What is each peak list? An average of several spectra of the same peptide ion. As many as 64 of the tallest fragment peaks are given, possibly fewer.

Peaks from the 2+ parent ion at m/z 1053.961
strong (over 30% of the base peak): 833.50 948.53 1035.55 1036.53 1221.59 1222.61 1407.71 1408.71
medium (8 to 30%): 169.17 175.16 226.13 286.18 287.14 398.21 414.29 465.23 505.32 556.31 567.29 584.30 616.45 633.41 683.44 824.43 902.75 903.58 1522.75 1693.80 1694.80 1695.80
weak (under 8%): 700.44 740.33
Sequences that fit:
1) WVQGNDWWSDAEESELR (confidence 0.99)
PTMs: none
Monoisotopic mass: 2105.9079 Da
Backbone bonds with an ion: 10 of 16
Assignments:
- 175.16: y1 +R
- 633.41: y5
- 833.50: y7 +AE
- 948.53: y8 +D
- 1035.55: y9 +S
- 1221.59: y10 +W
- 1407.71: y11 +W
- 1522.75: y12 +D
- 1693.80: y14 +GN
- 286.18: b2 +WV
- 414.29: b3 +Q
- 700.44: b6 +GND
- 616.45: y5-NH3
- 902.75: y15-H2O^2+
- 567.29: b5-H2O
- 683.44: b6-NH3
- 1036.53: y9 13C
- 1222.61: y10 13C
- 1408.71: y11 13C
- 1694.80: y14 13C

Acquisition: The sample material stems from Zea mays. MS/MS fragmentation: HCD. Fragment tolerance: 0.5 m/z.